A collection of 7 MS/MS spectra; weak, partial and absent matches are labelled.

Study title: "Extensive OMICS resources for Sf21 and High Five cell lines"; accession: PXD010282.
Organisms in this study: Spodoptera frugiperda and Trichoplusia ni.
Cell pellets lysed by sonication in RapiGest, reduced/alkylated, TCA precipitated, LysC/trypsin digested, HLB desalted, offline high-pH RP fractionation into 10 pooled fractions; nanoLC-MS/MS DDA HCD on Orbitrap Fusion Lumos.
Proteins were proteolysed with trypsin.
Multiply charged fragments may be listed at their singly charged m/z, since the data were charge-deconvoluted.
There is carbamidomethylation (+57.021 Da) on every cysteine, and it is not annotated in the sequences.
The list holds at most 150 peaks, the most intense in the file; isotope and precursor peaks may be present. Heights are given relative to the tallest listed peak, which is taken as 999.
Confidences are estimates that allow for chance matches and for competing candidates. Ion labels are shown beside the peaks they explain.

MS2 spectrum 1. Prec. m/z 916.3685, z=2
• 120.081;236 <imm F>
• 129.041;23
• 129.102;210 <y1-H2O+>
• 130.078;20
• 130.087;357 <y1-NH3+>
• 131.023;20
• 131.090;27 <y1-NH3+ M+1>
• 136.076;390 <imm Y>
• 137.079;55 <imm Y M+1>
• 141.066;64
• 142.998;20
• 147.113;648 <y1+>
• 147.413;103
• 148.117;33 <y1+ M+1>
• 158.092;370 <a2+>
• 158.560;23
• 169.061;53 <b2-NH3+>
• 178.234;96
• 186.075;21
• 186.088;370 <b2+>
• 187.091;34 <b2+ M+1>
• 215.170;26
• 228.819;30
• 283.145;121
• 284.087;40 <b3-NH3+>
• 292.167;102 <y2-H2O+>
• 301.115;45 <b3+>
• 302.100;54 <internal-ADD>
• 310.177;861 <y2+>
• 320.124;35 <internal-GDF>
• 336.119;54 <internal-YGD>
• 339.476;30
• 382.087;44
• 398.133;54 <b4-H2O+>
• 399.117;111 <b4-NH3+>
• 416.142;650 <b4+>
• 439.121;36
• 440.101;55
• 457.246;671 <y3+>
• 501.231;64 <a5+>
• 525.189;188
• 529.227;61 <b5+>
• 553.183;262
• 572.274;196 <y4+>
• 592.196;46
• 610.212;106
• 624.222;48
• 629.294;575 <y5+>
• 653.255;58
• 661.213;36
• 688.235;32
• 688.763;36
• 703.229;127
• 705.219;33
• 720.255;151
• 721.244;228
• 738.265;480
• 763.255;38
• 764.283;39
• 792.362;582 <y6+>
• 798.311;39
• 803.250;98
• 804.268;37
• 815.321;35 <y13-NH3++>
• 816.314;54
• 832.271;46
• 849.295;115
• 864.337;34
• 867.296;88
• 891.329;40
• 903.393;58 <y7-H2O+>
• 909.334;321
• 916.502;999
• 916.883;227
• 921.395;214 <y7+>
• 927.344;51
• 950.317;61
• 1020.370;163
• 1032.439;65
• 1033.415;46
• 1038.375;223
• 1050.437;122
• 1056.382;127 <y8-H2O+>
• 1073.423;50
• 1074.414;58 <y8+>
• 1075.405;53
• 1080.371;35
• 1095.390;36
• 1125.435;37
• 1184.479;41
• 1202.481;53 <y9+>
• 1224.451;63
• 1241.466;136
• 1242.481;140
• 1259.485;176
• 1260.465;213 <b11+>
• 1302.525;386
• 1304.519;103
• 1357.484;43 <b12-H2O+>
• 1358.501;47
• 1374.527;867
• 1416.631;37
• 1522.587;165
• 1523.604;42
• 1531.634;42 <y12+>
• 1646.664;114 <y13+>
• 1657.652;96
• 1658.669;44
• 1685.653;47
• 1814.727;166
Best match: NADDITQEEYGDFYK, carrying an aluminium ion in place of three protons (+23.958 Da) at an undetermined site
Estimated probability: 0.90
Not ruled out: nothing close

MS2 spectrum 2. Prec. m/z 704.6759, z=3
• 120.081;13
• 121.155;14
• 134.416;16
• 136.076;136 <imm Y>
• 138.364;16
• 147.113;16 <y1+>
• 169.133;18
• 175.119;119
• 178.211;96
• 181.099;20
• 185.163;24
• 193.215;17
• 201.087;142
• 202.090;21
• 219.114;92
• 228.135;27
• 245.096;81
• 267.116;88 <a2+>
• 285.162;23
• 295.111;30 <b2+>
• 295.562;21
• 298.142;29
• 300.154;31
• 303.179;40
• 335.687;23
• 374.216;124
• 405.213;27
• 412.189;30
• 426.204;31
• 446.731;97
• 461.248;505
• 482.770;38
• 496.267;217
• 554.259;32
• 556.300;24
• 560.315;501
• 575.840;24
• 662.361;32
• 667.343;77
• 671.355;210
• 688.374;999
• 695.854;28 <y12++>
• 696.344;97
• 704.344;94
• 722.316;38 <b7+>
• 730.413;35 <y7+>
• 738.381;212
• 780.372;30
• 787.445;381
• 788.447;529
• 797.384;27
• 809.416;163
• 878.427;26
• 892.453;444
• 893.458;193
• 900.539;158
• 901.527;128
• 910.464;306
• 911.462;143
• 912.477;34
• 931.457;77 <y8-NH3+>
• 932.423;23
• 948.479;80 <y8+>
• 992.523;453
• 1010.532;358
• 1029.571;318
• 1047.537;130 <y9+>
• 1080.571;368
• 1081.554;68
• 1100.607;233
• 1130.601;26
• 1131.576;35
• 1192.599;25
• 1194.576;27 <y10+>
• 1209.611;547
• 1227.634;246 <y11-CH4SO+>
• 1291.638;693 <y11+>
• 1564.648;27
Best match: YMSSGPVVPM[Oxidation]VW[Dioxidation]EGLNAVK
Estimated probability: 0.35
Not ruled out: something else (confidence 0.65)

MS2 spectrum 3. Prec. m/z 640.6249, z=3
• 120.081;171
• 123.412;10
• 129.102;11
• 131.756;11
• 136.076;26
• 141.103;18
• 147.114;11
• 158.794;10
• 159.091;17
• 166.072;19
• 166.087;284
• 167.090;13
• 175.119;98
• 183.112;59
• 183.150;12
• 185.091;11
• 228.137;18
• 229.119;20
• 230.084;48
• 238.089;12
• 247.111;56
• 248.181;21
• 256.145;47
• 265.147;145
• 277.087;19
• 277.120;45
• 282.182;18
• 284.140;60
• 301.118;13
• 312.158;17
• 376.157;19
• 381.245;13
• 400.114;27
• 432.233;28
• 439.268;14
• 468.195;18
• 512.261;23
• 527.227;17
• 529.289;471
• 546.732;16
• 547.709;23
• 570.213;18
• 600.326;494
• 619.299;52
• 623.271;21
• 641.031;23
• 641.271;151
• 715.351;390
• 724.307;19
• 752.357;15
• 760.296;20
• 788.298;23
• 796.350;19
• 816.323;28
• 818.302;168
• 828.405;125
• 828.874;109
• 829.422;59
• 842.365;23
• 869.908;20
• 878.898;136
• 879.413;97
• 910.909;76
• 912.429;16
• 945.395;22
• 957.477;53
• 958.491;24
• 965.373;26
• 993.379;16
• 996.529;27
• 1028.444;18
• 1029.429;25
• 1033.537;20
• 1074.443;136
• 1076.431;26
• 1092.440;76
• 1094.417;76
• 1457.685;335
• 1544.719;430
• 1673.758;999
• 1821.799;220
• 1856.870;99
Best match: no reliable match

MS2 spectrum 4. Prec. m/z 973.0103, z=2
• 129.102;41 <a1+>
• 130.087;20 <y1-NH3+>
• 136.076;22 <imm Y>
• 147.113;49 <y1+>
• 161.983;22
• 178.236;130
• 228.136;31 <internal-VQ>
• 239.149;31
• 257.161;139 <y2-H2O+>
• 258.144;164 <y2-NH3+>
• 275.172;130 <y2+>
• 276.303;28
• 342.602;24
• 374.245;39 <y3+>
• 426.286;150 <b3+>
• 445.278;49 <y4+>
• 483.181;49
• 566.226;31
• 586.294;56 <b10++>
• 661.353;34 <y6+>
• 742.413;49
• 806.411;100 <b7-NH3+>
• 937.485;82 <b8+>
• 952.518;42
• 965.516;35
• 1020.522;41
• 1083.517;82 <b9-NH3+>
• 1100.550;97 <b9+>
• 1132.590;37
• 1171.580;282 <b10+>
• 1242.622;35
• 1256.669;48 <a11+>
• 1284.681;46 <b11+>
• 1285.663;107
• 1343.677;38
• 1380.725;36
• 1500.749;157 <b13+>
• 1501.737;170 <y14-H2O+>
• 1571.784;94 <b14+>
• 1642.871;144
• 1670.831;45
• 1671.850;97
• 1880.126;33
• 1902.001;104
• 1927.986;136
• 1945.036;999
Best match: [Carbamyl]-LLRPGNENYAITDAVQK
Estimated probability: 0.80
Not ruled out: something else (confidence 0.20)

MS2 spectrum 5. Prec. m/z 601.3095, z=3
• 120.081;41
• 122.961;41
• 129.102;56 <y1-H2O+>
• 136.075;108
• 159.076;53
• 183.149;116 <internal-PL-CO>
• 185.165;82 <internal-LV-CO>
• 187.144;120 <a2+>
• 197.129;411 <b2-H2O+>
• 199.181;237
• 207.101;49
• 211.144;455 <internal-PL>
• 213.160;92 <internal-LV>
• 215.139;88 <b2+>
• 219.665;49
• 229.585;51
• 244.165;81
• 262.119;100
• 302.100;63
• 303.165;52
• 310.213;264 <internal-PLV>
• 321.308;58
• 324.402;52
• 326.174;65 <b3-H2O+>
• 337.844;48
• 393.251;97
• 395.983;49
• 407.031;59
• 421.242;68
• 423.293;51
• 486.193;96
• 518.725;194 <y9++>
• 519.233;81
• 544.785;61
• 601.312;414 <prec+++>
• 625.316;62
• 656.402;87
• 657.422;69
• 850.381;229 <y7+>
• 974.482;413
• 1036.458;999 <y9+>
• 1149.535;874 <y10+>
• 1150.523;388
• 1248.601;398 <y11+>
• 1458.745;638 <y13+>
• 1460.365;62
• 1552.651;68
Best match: ITEPLVLGEGPHWD[Dehydrated]EK
Estimated probability: 0.25
Not ruled out: ITEPLVLGEGPHWDE[Dehydrated]K (confidence 0.10); something else (confidence 0.65)

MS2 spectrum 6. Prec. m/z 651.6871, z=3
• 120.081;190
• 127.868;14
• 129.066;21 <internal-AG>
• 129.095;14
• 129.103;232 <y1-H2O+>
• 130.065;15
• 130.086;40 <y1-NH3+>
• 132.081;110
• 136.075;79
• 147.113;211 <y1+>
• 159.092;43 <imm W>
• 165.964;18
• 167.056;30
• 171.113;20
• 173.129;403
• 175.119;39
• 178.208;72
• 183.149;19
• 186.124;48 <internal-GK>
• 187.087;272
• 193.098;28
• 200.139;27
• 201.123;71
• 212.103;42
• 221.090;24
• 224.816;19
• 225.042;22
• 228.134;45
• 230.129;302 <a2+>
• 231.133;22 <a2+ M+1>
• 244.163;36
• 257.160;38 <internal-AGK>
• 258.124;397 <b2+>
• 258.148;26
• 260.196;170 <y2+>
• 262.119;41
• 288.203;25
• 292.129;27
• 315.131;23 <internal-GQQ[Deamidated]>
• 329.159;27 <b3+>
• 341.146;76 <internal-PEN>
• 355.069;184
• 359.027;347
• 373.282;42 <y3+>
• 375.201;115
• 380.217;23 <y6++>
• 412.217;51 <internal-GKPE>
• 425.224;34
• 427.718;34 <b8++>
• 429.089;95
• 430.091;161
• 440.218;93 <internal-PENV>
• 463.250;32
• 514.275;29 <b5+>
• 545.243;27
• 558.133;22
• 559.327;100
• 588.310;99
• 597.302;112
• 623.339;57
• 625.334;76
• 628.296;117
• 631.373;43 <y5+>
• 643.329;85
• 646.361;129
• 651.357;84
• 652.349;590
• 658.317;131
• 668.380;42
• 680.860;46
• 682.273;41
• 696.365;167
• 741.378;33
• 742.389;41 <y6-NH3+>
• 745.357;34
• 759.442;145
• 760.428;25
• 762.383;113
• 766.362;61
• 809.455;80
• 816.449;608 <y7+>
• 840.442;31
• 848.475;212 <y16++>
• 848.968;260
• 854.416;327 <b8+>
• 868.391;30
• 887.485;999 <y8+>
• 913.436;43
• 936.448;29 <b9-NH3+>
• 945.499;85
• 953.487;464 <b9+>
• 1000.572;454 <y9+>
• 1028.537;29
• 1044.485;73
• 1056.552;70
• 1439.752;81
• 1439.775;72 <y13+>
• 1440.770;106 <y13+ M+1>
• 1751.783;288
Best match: AWAGKPENVLAGQQ[Deamidated]ELIK
Estimated probability: 0.95
Not ruled out: nothing close

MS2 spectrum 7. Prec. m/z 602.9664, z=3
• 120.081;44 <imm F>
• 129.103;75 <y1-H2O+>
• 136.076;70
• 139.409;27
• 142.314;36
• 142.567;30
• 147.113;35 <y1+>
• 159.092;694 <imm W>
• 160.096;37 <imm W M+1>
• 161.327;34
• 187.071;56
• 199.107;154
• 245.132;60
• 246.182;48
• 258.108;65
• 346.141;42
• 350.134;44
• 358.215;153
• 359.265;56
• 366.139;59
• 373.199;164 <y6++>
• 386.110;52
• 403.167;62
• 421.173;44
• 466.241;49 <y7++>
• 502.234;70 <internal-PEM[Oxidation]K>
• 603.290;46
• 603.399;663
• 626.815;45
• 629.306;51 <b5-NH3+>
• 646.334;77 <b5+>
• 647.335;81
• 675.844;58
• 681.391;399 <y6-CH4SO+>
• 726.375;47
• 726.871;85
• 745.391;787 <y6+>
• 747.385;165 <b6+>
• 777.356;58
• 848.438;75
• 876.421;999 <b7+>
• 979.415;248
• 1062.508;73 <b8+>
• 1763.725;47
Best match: [Carbamyl]-RVAFETEWPEM[Oxidation]KPK
Estimated probability: 0.30
Not ruled out: something else (confidence 0.70)